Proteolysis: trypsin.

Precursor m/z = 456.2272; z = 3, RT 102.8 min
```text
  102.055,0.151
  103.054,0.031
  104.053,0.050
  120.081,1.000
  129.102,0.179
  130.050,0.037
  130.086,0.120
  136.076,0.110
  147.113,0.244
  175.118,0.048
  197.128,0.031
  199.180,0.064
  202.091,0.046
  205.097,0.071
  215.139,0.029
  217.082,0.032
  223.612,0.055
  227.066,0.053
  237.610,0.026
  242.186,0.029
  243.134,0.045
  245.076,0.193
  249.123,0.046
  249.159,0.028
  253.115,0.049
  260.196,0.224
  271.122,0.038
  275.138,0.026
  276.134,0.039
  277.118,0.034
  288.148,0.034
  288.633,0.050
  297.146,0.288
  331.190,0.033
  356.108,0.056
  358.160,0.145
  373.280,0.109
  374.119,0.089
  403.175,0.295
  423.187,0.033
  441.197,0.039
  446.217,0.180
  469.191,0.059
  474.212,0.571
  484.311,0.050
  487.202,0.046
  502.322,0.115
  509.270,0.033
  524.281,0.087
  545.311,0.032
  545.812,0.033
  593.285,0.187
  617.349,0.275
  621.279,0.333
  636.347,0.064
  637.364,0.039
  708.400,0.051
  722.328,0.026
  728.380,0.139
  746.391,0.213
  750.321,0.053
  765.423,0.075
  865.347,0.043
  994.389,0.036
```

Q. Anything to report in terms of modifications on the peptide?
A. None.

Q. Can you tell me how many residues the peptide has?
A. 11 residues.

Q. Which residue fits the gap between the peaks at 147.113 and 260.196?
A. The gap is 113.083, which matches leucine or isoleucine (L/I), residue mass 113.084.

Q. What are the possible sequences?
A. MRDAFEDELLK [99%]

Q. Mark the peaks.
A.
- imm. E, 102.06
- imm. M, 104.05
- imm. F, 120.08
- y_1-H2O, 129.10
- y_1-NH3, 130.09
- y_1, 147.11
- b_3++, 202.09
- int(EL-CO), 215.14
- int(ED-CO), 217.08
- int(ED-H2O), 227.07
- b_4++, 237.61
- y_2-H2O, 242.19
- int(EL), 243.13
- int(ED), 245.08
- int(FE-CO), 249.12
- y_2, 260.20
- b_2-NH3, 271.12
- int(FE), 277.12
- b_2, 288.15
- int(EDE-H2O), 356.11
- int(DEL), 358.16
- y_3, 373.28
- int(EDE), 374.12
- b_3, 403.18
- a_4, 446.22
- b_4, 474.21
- y_4-H2O, 484.31
- int(EDEL), 487.20
- y_4, 502.32
- a_5, 593.29
- y_5, 617.35
- b_5, 621.28
- a_6, 722.33
- y_6-H2O, 728.38
- y_6, 746.39
- b_6, 750.32
- b_7, 865.35
- b_8, 994.39

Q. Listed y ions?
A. y1, y2, y3, y4, y5 and y6.

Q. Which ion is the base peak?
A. For m/z 120.081, the assignment is imm. F: the immonium ion of phenylalanine.